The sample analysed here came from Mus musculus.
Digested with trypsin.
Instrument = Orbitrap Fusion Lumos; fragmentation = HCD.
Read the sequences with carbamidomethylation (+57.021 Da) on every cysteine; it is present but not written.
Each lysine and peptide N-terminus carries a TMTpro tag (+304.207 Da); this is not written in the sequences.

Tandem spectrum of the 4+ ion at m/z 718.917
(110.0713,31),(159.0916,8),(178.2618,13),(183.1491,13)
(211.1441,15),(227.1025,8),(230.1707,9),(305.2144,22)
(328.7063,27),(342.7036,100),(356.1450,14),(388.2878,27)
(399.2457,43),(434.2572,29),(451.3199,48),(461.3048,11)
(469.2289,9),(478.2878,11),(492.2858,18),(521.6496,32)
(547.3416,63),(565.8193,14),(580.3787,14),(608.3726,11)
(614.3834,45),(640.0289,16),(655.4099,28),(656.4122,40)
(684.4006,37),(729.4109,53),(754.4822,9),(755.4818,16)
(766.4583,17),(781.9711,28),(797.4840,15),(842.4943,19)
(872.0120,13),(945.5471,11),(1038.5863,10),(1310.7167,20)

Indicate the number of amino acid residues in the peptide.
Number of residues: 15.

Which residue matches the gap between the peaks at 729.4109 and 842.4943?
Spacing 113.0834 -> leucine or isoleucine (L/I), residue mass 113.0841.

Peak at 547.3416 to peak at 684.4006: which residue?
Observed difference: 137.0590. Matching residue: histidine (H). Residue mass: 137.0589.

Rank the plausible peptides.
1. EIHLWFKPEELIDYK | secure

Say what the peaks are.
m/z 342.7036: b3(2+)
m/z 547.3416: b2
m/z 729.4109: y3
m/z 451.3199: y1
m/z 614.3834: y2
m/z 399.2457: b4(2+)
m/z 684.4006: b3
m/z 521.6496: b7(3+)
m/z 110.0713: imm. H
m/z 434.2572: b1
m/z 781.9711: b7(2+)
m/z 305.2144: cleaved tag
m/z 1310.7167: y8
m/z 842.4943: y4
m/z 492.2858: b5(2+)
m/z 766.4583: int(WFK)
m/z 640.0289: b10(3+)
m/z 797.4840: b4
m/z 580.3787: int(FK)
m/z 565.8193: b6(2+)
m/z 356.1450: int(PEE)
m/z 872.0120: y9(2+)
m/z 945.5471: y10(2+)
m/z 478.2878: y5(2+)
m/z 1038.5863: y11(2+)
m/z 469.2289: int(PEEL)
m/z 159.0916: imm. W
m/z 227.1025: int(PE)

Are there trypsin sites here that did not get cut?
No.

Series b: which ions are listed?
b1, b2, b3, b4, b5, b6, b7 and b10.